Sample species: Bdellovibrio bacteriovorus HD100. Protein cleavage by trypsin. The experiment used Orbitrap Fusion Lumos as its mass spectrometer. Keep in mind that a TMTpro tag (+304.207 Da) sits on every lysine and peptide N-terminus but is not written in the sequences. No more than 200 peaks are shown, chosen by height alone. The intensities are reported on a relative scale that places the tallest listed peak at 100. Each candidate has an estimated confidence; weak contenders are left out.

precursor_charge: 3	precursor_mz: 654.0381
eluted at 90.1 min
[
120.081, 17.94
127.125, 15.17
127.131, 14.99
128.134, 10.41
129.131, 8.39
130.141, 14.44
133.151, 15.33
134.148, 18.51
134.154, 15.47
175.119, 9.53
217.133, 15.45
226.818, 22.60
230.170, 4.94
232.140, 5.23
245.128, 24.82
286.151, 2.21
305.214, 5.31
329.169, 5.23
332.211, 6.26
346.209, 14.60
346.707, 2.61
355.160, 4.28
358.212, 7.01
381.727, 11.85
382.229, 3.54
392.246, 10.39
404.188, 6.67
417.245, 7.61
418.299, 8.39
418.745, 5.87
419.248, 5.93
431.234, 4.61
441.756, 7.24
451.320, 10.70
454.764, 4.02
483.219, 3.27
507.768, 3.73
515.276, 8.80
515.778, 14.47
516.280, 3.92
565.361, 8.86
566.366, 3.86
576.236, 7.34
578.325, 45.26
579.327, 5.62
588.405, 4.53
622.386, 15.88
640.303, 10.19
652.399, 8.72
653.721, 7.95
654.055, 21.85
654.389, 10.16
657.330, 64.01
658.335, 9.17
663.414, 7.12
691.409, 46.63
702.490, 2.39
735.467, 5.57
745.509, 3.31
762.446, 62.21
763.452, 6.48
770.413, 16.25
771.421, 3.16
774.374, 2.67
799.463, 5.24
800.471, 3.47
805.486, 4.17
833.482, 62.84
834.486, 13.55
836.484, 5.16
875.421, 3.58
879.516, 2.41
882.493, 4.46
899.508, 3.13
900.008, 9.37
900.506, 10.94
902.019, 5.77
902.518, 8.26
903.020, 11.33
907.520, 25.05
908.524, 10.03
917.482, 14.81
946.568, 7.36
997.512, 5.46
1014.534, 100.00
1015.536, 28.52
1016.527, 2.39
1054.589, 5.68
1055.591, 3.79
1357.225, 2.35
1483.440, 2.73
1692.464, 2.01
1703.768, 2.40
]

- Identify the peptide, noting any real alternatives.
  1) SWIAAIPFLPEQQR (0.99)

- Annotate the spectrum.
  120.081  immonium F
127.125  reporter ion
127.131  reporter ion
128.134  reporter ion
129.131  reporter ion
130.141  reporter ion
133.151  reporter ion
134.148  reporter ion
134.154  reporter ion
175.119  y_1
217.133  int. PF-28
245.128  int. PF
286.151  y_2-17
305.214  cleaved tag
329.169  y_5^2+
355.160  int. PEQ
358.212  int. IPF
392.246  b_1
431.234  y_3
483.219  int. PEQQ
507.768  y_8^2+
578.325  b_2
579.327  b_2 isotope
640.303  y_5-17
657.330  y_5
658.335  y_5 isotope
663.414  a_3
691.409  b_3
762.446  b_4
763.452  b_4 isotope
770.413  y_6
771.421  y_6 isotope
805.486  a_5
833.482  b_5
834.486  b_5 isotope
917.482  y_7
946.568  b_6
997.512  y_8-17
1014.534  y_8
1015.536  y_8 isotope

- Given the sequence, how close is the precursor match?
  From the calculated m/z, 654.0374, an error of +1.1 ppm follows.